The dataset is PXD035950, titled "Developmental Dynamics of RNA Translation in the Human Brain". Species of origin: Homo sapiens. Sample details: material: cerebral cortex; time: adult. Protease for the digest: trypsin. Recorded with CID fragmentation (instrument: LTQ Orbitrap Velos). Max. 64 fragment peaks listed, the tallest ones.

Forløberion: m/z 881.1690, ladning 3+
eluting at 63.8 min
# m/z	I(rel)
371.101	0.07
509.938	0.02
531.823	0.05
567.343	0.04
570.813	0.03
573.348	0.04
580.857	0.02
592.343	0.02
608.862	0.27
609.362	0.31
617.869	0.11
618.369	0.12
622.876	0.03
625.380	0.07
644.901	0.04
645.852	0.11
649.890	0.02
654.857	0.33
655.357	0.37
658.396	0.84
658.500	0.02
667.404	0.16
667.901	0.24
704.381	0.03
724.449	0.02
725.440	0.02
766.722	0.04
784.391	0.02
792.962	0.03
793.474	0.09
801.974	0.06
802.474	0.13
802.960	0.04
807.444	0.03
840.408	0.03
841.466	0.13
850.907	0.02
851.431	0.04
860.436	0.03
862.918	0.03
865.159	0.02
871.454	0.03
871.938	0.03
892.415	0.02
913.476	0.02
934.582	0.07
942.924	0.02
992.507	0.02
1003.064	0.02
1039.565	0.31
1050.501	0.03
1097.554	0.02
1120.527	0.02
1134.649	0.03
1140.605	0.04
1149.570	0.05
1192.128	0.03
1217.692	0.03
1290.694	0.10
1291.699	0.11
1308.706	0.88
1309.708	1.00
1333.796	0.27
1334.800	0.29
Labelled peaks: {"y9": 1039.565, "y10": 1140.605, "y10++": 570.813, "y12": 1308.706, "y12++": 654.857, "y13++": 704.381, "b7": 625.380, "b10": 934.582, "b11++": 531.823, "b12++": 567.343, "b13++": 617.869, "b14": 1333.796, "b14++": 667.404, "b17++": 801.974, "y12-H2O": 1290.694, "y12-NH3": 1291.699, "y12-H2O++": 645.852, "y21-H2O++": 1134.649, "b13-NH3": 1217.692, "b13-H2O++": 608.862, "b13-NH3++": 609.362, "b14-H2O++": 658.396, "b17-H2O++": 792.962, "b13++ 13C": 618.369, "y12++ 13C": 655.357, "b14++ 13C": 667.901, "y12 13C": 1309.708, "b14 13C": 1334.800}
Possible peptides: {"GVAGALRPLVQATVPATPEQ(deam)PVLDLK": "55%"}